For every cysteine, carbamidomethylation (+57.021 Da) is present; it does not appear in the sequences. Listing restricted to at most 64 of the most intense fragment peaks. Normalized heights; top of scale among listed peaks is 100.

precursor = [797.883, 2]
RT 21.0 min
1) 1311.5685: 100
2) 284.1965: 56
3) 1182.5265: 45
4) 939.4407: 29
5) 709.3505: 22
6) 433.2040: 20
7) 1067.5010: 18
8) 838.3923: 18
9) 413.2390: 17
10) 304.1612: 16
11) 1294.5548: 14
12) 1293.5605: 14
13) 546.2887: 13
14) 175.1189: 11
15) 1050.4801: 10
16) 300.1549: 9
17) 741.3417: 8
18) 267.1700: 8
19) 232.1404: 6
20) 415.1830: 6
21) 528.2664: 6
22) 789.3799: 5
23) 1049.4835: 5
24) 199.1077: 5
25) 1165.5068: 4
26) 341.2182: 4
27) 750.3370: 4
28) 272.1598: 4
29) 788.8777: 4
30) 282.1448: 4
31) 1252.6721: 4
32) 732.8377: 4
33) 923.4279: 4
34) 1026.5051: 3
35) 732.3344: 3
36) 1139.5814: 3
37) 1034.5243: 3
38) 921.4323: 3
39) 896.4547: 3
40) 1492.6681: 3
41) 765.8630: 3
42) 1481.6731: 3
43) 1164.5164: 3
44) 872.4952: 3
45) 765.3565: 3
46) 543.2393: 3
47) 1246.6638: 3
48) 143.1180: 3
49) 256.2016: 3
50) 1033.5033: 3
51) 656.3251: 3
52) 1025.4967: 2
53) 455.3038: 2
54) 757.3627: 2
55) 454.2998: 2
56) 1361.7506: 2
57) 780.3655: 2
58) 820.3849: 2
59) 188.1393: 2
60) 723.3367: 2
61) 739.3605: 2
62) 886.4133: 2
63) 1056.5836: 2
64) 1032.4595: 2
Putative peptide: (+42.01)-LKEDQTEYLEER
P(correct): 0.50
Also possible: LK(+42.01)EDQTEYLEER 0.45
Measured neutral mass: 1593.751 Da
Identified fragments, assuming the first: y1 at 175.1189, a2 at 256.2016, b2-NH3 at 267.1700, b2 at 284.1965, y2 at 304.1612, b3 at 413.2390, y3 at 433.2040, b4 at 528.2664, y4 at 546.2887, b5 at 656.3251, y5 at 709.3505, b6-H2O at 739.3605, precursor-H2O²⁺ at 788.8777, precursor-H2O²⁺ 13C at 789.3799, y6-H2O at 820.3849, y6 at 838.3923, b7 at 886.4133, y7-H2O at 921.4323, y7 at 939.4407, b8-NH3 at 1032.4595, b8 at 1049.4835, y8-NH3 at 1050.4801, y8 at 1067.5010, y9-H2O at 1164.5164, y9-NH3 at 1165.5068, y9 at 1182.5265, y10-H2O at 1293.5605, y10-H2O 13C at 1294.5548, y10 at 1311.5685

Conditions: This one is from Homo sapiens. The sample: run type: fraction series; strain: Jurkat; material: cell lysate; extract: ubiquitinated peptides (COFRADIC enrichment); method: Q Exactive. The fragments were produced by HCD.